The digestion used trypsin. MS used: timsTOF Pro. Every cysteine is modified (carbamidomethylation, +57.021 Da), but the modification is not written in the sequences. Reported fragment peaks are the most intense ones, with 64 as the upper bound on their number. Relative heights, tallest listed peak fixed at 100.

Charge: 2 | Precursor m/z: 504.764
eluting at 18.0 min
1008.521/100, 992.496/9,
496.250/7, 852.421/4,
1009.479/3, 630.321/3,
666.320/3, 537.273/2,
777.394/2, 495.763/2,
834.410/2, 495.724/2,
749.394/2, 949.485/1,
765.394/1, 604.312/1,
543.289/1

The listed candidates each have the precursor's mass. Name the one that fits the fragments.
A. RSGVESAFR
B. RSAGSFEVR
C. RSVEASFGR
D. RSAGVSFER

Selected: C, RSVEASFGR. Matches among the b and y ions: 3 for A, 3 for B, 8 for C and 3 for D.

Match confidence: 0.99
Matched peaks: p-H2O++ (495.76), p-NH3++ (496.25), y5 (537.27), b5 (543.29), b6 (630.32), y6 (666.32), a7 (749.39), y7 (765.39), b7 (777.39), b8 (834.41), y8 (852.42), p (1008.52)